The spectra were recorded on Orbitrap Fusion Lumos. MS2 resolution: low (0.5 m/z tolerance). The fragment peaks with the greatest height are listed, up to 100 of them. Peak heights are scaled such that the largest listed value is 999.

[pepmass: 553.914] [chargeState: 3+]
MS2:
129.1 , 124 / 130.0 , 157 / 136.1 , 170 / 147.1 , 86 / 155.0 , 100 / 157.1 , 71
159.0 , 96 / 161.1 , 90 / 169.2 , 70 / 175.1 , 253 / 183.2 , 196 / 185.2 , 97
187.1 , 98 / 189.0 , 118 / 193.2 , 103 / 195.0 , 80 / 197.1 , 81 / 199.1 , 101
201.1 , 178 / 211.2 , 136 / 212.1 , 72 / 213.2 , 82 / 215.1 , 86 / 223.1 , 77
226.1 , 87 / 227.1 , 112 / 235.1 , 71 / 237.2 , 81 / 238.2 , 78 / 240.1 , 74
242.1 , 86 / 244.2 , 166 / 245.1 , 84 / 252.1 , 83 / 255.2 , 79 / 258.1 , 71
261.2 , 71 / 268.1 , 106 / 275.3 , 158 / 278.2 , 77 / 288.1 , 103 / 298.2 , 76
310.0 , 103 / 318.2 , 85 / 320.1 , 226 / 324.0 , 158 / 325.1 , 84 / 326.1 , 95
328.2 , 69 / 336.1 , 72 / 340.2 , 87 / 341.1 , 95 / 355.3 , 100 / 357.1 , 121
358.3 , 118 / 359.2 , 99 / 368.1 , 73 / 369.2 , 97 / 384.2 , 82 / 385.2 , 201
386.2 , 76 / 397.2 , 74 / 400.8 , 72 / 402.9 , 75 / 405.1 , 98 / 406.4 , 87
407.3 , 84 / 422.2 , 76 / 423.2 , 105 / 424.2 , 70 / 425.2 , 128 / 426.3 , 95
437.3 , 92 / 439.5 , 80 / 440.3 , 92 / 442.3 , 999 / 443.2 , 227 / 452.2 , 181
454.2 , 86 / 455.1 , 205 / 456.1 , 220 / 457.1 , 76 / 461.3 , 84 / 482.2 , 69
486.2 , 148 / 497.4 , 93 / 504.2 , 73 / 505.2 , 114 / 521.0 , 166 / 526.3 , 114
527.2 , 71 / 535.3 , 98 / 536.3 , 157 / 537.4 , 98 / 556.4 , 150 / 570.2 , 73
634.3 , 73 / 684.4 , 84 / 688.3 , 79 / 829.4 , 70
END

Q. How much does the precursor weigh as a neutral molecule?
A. The neutral mass is 1658.720 Da, from (m/z − 1.00728) × 3.

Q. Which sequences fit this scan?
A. TSFSVGS[+79.9663]DDELGPIR (strong) / TSFS[+79.9663]VGSDDELGPIR (very weak)

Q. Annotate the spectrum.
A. y_1 at 175.1; y_2 at 288.1; y_3 at 385.2; y_4 at 442.3; y_5²⁺ at 278.2; y_6 at 684.4; b_2 at 189.0; b_3 at 336.1; b_4 at 423.2; y_1-H2O at 157.1; y_3-NH3 at 368.1; b_4-H2O at 405.1; a_2 at 161.1; y_4 iso1 at 443.2

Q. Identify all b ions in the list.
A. b2, b3 and b4.

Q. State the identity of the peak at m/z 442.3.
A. m/z 442.3 is due to y_4, that is, the last 4 residues (GPIR), charge 1+.